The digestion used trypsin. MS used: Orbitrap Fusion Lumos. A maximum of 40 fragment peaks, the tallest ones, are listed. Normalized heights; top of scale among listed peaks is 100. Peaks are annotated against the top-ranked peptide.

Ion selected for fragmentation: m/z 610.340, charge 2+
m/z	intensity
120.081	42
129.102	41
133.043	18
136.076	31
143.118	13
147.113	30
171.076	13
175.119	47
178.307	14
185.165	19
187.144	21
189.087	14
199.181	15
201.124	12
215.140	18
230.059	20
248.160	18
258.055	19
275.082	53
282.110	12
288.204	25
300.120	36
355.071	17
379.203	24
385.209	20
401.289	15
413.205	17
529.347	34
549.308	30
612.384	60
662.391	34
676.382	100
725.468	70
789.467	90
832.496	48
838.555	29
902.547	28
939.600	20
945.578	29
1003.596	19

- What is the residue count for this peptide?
  A total of 10 residues.

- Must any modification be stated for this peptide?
  Yes. Present: oxidation on M6.

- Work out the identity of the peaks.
  * 175.119 = y1
* 288.204 = y2
* 401.289 = y3
* 529.347 = y4
* 676.382 = y5
* 789.467 = y6
* 902.547 = y7
* 1003.596 = y8
* 612.384 = y5-CH4SO
* 725.468 = y6-CH4SO
* 838.555 = y7-CH4SO
* 939.600 = y8-CH4SO
* 300.120 = b3-H2O
* 413.205 = b4-H2O
* 189.087 = a2

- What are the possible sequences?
  ESTLIM[Oxidation]QLLR (99%)

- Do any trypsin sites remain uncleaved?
  No missed sites.

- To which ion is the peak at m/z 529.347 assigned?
  m/z 529.347 is y4: the last 4 residues (QLLR), charge 1+.